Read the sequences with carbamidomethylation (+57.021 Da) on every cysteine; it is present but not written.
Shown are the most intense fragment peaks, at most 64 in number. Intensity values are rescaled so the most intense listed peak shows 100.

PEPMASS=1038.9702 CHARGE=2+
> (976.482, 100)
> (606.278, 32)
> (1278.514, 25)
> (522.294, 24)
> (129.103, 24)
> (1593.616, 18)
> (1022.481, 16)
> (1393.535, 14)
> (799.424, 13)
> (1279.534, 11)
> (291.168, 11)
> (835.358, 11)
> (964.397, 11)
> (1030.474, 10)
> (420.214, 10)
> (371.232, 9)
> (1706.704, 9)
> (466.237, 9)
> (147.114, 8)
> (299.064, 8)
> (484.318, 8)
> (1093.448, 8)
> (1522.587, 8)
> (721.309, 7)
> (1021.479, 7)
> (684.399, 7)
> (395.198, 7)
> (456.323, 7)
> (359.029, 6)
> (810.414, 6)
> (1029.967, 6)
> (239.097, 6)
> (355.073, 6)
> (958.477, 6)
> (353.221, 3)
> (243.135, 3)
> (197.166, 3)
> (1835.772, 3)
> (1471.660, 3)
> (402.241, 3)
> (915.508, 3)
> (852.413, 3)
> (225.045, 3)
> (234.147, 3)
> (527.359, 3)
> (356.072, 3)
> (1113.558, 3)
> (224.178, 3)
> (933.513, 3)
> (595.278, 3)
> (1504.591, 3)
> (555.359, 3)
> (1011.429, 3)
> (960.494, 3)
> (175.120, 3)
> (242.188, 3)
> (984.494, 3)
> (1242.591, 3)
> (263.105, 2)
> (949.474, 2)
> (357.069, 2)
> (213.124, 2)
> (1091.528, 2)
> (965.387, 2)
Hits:
* KLEIAEDGQEENDGEEGSK: almost certain
Elemental formula: C83H133N23O39
Precursor error: +6.1 ppm
Share of listed intensity explained: 53%
Backbone bonds with an ion: 15 of 18
From protein: Methionine aminopeptidase 2B (MAP2B, Q56Y85)
Position in protein: 37-55
Organism: Arabidopsis thaliana
Precursor neutral mass: 2075.926 Da
Residues the ladder does not order: K1-L2, G8-Q9, G14-E15
Explained peaks: 147.114 is y(1), 234.147 is y(2), 291.168 is y(3), 420.214 is y(4), 606.278 is y(6), 721.309 is y(7), 835.358 is y(8), 964.397 is y(9), 1093.448 is y(10), 1278.514 is y(12), 1393.535 is y(13), 1522.587 is y(14), 1593.616 is y(15), 1706.704 is y(16), 1835.772 is y(17), 242.188 is b(2), 371.232 is b(3), 484.318 is b(4), 555.359 is b(5), 684.399 is b(6), 799.424 is b(7), 984.494 is b(9), 1113.558 is b(10), 1242.591 is b(11), 1471.660 is b(13), 129.103 is y(1)-H2O, 1504.591 is y(14)-H2O, 224.178 is b(2)-H2O, 353.221 is b(3)-H2O, 456.323 is a(4), 527.359 is a(5), 1029.967 is precursor-H2O 2+, 1030.474 is precursor-NH3 2+, 243.135 is int(LE)

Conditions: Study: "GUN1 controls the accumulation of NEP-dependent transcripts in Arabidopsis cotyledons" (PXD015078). The sample originates from Arabidopsis thaliana. The sample: strain: Col-0; genotype: wild type; material: seedlings (cotyledons); treatment: lincomycin; time: 6 days after sowing; extract: soluble protein fraction. The protease used was trypsin. Acquired on Q Exactive.